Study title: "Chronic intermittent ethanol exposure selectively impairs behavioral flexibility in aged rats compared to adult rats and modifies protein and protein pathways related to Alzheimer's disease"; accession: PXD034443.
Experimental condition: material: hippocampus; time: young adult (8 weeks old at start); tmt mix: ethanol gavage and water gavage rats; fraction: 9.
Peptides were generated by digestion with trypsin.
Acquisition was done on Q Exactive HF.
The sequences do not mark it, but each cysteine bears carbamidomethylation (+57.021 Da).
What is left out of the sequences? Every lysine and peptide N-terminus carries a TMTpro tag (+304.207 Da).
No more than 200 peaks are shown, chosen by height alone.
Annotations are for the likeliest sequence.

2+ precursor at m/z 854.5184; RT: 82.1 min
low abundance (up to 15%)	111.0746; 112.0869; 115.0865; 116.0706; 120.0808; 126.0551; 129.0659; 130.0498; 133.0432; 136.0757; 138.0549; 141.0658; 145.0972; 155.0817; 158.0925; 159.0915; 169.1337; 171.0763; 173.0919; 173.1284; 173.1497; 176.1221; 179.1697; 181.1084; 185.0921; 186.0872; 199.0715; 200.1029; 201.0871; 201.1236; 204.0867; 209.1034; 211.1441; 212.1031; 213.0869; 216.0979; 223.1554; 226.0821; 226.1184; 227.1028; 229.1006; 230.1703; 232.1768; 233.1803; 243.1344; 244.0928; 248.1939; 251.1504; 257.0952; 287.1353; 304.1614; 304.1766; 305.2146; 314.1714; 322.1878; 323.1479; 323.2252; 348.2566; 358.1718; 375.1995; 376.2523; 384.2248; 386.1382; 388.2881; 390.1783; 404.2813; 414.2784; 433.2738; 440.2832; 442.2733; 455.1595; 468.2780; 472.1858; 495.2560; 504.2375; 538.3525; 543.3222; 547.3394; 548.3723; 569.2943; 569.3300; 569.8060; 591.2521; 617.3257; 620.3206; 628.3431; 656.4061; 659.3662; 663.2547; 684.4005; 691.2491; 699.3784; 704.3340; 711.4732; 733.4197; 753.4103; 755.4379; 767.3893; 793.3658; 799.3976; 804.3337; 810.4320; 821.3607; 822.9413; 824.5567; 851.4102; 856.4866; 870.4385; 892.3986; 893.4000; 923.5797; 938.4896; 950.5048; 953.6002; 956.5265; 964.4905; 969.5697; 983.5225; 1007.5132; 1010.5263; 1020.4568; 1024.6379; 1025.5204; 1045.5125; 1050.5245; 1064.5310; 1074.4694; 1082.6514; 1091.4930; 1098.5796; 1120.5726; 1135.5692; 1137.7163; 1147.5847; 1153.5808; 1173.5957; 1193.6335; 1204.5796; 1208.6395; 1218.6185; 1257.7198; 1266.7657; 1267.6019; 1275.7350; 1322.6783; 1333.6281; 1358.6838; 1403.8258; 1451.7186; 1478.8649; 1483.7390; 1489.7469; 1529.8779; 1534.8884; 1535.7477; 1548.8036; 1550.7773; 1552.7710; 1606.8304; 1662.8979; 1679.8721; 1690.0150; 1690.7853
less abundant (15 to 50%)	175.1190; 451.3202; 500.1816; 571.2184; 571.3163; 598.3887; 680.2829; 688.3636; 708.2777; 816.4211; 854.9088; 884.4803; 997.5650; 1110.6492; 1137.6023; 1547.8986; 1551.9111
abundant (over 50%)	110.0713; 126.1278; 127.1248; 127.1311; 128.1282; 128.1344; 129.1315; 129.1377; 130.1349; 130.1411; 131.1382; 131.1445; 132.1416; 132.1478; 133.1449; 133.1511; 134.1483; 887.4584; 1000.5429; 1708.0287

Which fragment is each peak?
451.32 → y1 +K
598.39 → y2 +F
711.47 → y3 +I
824.56 → y4 +I
953.60 → y5 +E
1024.64 → y6 +A
1137.72 → y7 +L
1266.77 → y8 +E
442.27 → b1 +H
571.32 → b2 +E
684.40 → b3 +L
755.44 → b4 +A
884.48 → b5 +E
997.57 → b6 +I
1110.65 → b7 +I
1257.72 → b8 +F
414.28 → a1
543.32 → a2
656.41 → a3
856.49 → a5
969.57 → a6
1082.65 → a7
1708.03 → precursor
314.17 → internal-ELA
110.07 → imm(H)
120.08 → imm(F)
305.21 → whole tag
126.13 → reporter ion
127.12 → reporter ion
127.13 → reporter ion
128.13 → reporter ion
128.13 → reporter ion
129.13 → reporter ion
129.14 → reporter ion
130.13 → reporter ion
130.14 → reporter ion
131.14 → reporter ion
131.14 → reporter ion
132.14 → reporter ion
132.15 → reporter ion
133.14 → reporter ion
133.15 → reporter ion
134.15 → reporter ion
111.07 → imm(H) iso1

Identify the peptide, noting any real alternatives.
- HELAEIIFK [99%]

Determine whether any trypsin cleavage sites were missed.
None were missed.